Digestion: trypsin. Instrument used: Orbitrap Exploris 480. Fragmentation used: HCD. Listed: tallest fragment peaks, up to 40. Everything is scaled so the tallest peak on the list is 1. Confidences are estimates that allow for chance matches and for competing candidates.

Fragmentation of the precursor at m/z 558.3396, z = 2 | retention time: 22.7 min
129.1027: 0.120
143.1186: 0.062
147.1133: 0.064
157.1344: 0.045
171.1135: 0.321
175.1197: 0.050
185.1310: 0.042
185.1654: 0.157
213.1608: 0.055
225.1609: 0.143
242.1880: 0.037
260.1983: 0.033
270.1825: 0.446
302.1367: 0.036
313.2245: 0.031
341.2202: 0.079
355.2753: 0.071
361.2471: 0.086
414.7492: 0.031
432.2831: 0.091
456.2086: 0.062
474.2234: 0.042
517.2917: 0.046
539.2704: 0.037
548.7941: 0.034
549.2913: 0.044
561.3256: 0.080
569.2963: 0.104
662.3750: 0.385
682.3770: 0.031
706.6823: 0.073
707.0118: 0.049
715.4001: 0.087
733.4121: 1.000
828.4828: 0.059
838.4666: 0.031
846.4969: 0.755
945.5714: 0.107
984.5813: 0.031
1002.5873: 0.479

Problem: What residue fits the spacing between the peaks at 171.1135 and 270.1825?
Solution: A residue mass of 99.0684, that of valine (V), matches the observed gap of 99.0690.

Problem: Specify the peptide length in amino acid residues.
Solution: A total of 11 residues.

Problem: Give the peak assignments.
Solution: y1 at 147.11 | y2 at 260.20 | y3 at 361.25 | y4 at 432.28 | y5 at 561.33 | y6 at 662.38 | y7 at 733.41 | y8 at 846.50 | y9 at 945.57 | y10 at 1002.59 | b2 at 171.11 | b3 at 270.18 | y1-H2O at 129.10 | y7-H2O at 715.40 | y8-H2O at 828.48 | y8-H2O^2+ at 414.75 | y10-H2O at 984.58 | b9-H2O at 838.47 | a2 at 143.12 | a3 at 242.19 | int. IA-CO at 157.13 | int. IA at 185.13 | int. VI-CO at 185.17 | int. VI at 213.16 | int. ATE at 302.14 | int. GVIA at 341.22

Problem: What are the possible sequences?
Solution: IGVIATEATIK
Chance of being right: 0.99

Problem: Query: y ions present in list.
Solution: y1, y2, y3, y4, y5, y6, y7, y8, y9 and y10.

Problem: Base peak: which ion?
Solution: The annotation at m/z 733.4121 is y7, which stands for the last 7 residues (ATEATIK), charge 1+.

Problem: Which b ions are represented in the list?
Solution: b2 and b3.

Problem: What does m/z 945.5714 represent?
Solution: m/z: 945.5714 | Ion: y9 | Description: the last 9 residues (VIATEATIK), charge 1+